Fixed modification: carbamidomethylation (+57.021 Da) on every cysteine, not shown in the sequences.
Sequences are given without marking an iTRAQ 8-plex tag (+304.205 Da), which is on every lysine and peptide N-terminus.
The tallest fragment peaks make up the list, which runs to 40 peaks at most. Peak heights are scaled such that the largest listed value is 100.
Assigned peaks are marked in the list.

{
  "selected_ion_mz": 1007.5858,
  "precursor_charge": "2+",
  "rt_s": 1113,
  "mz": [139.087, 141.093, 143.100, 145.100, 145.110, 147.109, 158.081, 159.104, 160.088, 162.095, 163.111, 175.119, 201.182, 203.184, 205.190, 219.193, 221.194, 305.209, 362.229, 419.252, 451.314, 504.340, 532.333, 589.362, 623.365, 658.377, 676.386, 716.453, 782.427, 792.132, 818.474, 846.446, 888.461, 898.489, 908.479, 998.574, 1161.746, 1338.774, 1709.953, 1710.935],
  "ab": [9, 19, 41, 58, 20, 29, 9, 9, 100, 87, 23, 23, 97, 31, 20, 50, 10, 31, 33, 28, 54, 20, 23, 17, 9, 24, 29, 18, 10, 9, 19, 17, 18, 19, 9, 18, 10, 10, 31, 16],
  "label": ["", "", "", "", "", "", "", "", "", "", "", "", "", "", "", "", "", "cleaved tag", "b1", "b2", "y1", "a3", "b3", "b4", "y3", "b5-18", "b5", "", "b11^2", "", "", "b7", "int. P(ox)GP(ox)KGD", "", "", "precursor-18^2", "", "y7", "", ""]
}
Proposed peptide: GGLGSP(ox)GP(ox)KGDK [75%]

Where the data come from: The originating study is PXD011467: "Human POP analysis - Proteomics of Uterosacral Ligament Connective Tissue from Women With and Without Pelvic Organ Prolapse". Species sampled: Homo sapiens. Sample details: material: uterosacral ligament connective tissue. Digestion was done with trypsin. The data come from Q Exactive.